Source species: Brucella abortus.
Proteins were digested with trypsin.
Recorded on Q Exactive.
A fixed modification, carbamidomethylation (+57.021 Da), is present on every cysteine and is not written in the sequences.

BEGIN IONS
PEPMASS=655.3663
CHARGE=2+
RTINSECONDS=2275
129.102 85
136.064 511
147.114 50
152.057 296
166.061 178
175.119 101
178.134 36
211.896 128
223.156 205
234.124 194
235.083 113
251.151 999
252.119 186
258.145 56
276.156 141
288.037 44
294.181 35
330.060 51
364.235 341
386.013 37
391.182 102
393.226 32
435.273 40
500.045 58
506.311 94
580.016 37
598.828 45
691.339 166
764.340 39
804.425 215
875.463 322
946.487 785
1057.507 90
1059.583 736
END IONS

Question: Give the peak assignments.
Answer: 175.119 (y1), 691.339 (y7), 804.425 (y8), 875.463 (y9), 1059.583 (y11), 598.828 (y12^2), 251.151 (b2), 364.235 (b3), 435.273 (b4), 506.311 (b5), 223.156 (a2), 393.226 (HIAA internal)

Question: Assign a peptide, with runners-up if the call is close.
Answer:
1. LHIAALSTGAAER (0.99)